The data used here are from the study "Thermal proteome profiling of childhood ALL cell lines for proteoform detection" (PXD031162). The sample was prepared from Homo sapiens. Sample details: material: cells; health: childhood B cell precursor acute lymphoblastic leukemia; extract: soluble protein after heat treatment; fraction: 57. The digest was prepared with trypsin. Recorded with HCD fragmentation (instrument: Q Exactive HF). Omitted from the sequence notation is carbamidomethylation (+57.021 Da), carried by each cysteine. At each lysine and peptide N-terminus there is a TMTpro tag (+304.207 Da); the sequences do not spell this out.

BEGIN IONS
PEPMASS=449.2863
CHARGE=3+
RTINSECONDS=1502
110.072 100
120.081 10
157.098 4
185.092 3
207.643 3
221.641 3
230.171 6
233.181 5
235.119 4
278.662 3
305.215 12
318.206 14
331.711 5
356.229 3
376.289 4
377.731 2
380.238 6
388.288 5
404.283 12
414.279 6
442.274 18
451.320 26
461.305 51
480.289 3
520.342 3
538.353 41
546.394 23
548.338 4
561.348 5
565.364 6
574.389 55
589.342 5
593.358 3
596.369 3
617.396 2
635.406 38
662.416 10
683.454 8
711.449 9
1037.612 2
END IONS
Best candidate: VGIHPSK
How sure: very high
Other possibilities: none close
Mods: only the fixed ones | Share of listed intensity explained: 79% | Bond coverage: 6 of 6 | Termini: one end was not made by the enzyme | Stretches of unproven order: none
Peak identities: imm. H 110.072; internal-PS-28 157.098; internal-PS 185.092; internal-HP 235.119; whole tag 305.215; y3^2 318.206; b4^2 356.229; a1 376.289; y4-18^2 377.731; b1 404.283; y1 451.320; b2 461.305; y2-18 520.342; y2 538.353; a3 546.394; b3 574.389; y3-18 617.396; y3 635.406; a4 683.454; b4 711.449